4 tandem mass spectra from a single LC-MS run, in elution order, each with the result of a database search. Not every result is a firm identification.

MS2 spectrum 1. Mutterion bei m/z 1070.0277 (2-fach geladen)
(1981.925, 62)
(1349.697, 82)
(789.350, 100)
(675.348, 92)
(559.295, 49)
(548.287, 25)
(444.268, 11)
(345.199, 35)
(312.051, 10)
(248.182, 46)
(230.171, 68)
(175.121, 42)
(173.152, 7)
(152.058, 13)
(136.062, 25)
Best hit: (tmt)-DVDDDGEEK(tmt)ELMER selected as M+1 [90%]
Modifications: a TMT 6/10/11-plex tag on the N-terminus and a TMT 6/10/11-plex tag on K9
Explained intensity: 76%
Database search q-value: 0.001
Observed mass: 2138.041 Da (M+1 peak)
Peak identities: [(175.121, "y1"), (230.171, "tag ion"), (345.199, "b1"), (444.268, "b2"), (548.287, "y4"), (559.295, "b3"), (675.348, "y9++"), (789.350, "b5"), (1349.697, "y9")]

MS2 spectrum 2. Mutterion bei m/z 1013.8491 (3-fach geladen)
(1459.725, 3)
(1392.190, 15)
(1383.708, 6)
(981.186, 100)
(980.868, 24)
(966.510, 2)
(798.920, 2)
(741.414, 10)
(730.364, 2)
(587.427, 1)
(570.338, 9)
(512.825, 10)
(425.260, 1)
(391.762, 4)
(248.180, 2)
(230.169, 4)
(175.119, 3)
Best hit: (tmt)-K(tmt)ETES(ph)EAEDNLDDLEK(tmt)HLR selected as M+1 [55%] or (tmt)-K(tmt)ET(ph)ESEAEDNLDDLEK(tmt)HLR selected as M+1 [35%]
These differ only in where the modification sits.
Observed mass: 3038.525 Da (M+1 peak)
Peak identities, taking the likeliest candidate: [(175.119, "y1"), (230.169, "tag ion"), (391.762, "y4++"), (425.260, "y3"), (512.825, "y6++"), (570.338, "y7++"), (587.427, "b1"), (730.364, "b9-H3PO4++"), (741.414, "y10++"), (798.920, "y11++"), (1383.708, "b18-H3PO4++"), (1459.725, "b9-H3PO4")]

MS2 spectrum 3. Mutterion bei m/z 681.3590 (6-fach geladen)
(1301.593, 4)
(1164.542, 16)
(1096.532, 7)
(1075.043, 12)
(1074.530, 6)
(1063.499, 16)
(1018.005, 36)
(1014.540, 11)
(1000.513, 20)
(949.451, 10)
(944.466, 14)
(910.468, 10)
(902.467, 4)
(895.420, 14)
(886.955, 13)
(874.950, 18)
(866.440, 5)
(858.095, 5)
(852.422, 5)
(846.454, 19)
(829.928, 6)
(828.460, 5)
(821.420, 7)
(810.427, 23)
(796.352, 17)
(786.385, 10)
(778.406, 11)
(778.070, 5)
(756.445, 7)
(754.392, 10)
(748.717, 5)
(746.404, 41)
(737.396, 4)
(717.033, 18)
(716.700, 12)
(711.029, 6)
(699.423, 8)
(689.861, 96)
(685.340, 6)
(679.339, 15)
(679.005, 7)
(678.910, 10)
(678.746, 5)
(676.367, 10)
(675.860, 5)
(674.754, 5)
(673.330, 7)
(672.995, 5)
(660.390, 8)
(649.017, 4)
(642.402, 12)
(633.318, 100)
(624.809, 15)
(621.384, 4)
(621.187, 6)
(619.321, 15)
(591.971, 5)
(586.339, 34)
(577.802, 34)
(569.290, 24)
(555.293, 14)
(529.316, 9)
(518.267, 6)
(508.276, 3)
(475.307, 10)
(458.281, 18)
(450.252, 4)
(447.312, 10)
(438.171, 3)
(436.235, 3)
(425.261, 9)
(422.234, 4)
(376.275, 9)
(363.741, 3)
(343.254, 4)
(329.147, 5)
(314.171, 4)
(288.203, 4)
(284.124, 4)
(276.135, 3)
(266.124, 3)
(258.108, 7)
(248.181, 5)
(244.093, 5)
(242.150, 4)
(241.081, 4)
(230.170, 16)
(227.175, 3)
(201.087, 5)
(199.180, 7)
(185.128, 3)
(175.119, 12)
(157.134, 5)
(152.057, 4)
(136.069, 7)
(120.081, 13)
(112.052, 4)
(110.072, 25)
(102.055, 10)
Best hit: (tmt)-IDQLEGDHQLIQEALIFDNK(tmt)HTNYTMEHIR selected as M+3 [99%]
Modifications: a TMT 6/10/11-plex tag on the N-terminus and a TMT 6/10/11-plex tag on K20
Explained intensity: 70%
Observed mass: 4082.110 Da (M+3 peak)
Peak identities: [(102.055, "Imm-E"), (110.072, "Imm-H"), (120.081, "Imm-F"), (157.134, "int. AL-CO"), (175.119, "y1"), (185.128, "int. AL"), (199.180, "int. LI-CO"), (201.087, "int. EA"), (227.175, "int. LI"), (230.170, "tag ion"), (242.150, "int. QL"), (244.093, "int. DQ"), (258.108, "int. QE"), (266.124, "int. HQ"), (288.203, "y2"), (314.171, "int. EAL"), (329.147, "int. QEA"), (343.254, "b1"), (425.261, "y3"), (438.171, "int. GDHQ"), (458.281, "b2"), (569.290, "b8++"), (586.339, "b3"), (624.809, "b9-NH3++"), (633.318, "b9++"), (679.005, "y14+++"), (679.339, "y14+++ isotope"), (685.340, "y5"), (689.861, "b10++"), (699.423, "b4"), (716.700, "y15+++"), (717.033, "y15+++ isotope"), (737.396, "b11-H2O++"), (746.404, "b11++"), (754.392, "y16+++"), (778.070, "y17+++"), (778.406, "y17+++ isotope"), (786.385, "y6"), (810.427, "b12++"), (821.420, "y11-NH3++"), (828.460, "b5"), (829.928, "y11++"), (866.440, "b13-NH3++"), (874.950, "b13++"), (886.955, "y12++"), (910.468, "b14++"), (944.466, "y13++"), (949.451, "y7"), (1000.513, "b7"), (1014.540, "b16-H2O++"), (1018.005, "y14++"), (1063.499, "y8"), (1074.530, "y15++"), (1164.542, "y9"), (1301.593, "y10")]

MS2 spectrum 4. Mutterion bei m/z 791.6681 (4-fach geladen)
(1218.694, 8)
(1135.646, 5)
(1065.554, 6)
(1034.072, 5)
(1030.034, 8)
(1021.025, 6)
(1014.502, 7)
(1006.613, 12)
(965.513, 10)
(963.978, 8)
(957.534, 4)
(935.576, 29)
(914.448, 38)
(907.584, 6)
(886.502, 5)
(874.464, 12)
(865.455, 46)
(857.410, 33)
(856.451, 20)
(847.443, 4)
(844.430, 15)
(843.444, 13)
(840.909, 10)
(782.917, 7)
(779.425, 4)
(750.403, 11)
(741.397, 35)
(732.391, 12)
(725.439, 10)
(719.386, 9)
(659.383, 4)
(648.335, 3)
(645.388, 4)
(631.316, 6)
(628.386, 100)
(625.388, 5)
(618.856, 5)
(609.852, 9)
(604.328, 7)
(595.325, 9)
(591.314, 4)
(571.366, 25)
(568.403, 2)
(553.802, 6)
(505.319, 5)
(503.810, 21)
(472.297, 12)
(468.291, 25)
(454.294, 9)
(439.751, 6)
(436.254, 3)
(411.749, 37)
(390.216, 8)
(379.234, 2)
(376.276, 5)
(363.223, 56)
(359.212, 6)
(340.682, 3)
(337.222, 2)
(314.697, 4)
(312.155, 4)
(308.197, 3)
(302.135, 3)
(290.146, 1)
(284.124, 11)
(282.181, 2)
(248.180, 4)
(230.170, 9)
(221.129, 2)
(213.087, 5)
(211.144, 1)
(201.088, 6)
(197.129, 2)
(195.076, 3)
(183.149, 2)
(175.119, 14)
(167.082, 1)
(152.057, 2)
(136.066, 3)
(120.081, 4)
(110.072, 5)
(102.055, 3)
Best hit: (tmt)-ELVGPPLAETVFTPK(tmt)TS(ph)PENVQDR selected as M+1 [80%] or (tmt)-ELVGPPLAETVFT(ph)PK(tmt)TSPENVQDR selected as M+1 [15%] or (tmt)-ELVGPPLAETVFTPK(tmt)T(ph)SPENVQDR selected as M+1 [5%]
These differ only in where the modification sits.
Observed mass: 3162.643 Da (M+1 peak)
Peak identities, taking the likeliest candidate: [(102.055, "Imm-E"), (120.081, "Imm-F"), (175.119, "y1"), (183.149, "int. PL-CO"), (201.088, "int. AE"), (211.144, "int. PL"), (230.170, "tag ion"), (282.181, "int. PLA"), (284.124, "int. AET-H2O"), (290.146, "y2"), (302.135, "int. AET"), (308.197, "int. PPL"), (359.212, "b1"), (379.234, "int. PPLA"), (472.297, "b2"), (571.366, "b3"), (628.386, "b4"), (631.316, "y5"), (725.439, "b5"), (741.397, "y11-H3PO4++"), (840.909, "y12++"), (857.410, "y7"), (865.455, "y13-H3PO4++"), (907.584, "a7"), (914.448, "y13++"), (935.576, "b7"), (963.978, "y14++"), (965.513, "y15-H3PO4++"), (1006.613, "b8"), (1014.502, "y15++"), (1030.034, "y16-H3PO4++"), (1065.554, "y17-H3PO4++"), (1135.646, "b9"), (1218.694, "b10-H2O")]

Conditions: Sample source (organism): Homo sapiens. The study compares two structurally related multi-kinase inhibitors, foretinib and cabozantinib, in lung cancer cells to explain their different anticancer activity. This dataset holds IMAC phosphoproteomics of H1155 cells treated with either drug or DMSO in duplicate, with all six samples combined in one TMT 6-plex pool and split into fractions. Recorded for this sample: strain: NCI-H1155; material: cells; health: lung cancer cell line; dose: 1 µM; time: 3 h; extract: IMAC phosphopeptide enrichment; tmt channels: DMSO vehicle, foretinib, cabozantinib (duplicates each). Digestion was done with trypsin. The instrument used was Q Exactive.